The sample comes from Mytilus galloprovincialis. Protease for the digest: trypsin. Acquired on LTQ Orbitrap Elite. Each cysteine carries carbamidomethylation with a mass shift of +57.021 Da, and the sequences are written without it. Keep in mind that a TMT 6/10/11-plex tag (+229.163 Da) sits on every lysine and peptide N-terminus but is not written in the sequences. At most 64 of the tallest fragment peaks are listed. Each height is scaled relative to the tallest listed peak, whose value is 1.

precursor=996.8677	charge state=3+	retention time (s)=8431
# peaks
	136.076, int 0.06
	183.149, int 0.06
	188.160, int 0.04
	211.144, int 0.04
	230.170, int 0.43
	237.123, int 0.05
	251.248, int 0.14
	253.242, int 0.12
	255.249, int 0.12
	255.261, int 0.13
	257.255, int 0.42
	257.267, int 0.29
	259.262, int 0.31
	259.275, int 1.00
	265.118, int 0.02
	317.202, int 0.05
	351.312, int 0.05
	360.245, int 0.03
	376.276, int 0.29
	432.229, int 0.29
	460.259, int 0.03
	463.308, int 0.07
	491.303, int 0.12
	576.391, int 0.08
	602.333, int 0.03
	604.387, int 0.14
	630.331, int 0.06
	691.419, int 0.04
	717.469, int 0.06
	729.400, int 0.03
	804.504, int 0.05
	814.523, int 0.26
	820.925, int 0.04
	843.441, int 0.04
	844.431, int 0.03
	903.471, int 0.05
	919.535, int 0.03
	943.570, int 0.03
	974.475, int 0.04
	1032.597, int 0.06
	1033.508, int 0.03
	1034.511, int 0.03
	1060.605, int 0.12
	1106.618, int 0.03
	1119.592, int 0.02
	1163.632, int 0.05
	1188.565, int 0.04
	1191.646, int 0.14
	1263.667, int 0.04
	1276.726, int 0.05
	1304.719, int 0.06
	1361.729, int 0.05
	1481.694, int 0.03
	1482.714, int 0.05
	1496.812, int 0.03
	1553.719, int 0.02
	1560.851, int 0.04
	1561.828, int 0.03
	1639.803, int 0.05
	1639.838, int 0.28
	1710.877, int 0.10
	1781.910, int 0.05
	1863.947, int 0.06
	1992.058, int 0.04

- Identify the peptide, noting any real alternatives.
  TENKEMIGYDAATYEPLLDK
Reliability: 0.99

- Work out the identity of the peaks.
  136.076 -> immonium Y, 230.170 -> tag ion, 376.276 -> y1, 460.259 -> b2, 491.303 -> y2, 604.387 -> y3, 717.469 -> y4, 814.523 -> y5, 943.570 -> y6, 1060.605 -> b5, 1106.618 -> y7, 1191.646 -> b6, 1276.726 -> a7, 1304.719 -> b7, 1639.838 -> b10, 1710.877 -> b11, 1781.910 -> b12
Likely co-fragmented peptide: SDPTVNMVDIDLSK [z=2] - 432.229 -> b2, 463.308 -> y2, 576.391 -> y3, 630.331 -> b4, 691.419 -> y4, 729.400 -> b5, 804.504 -> y5, 843.441 -> b6, 919.535 -> y6, 974.475 -> b7, 1560.851 -> y12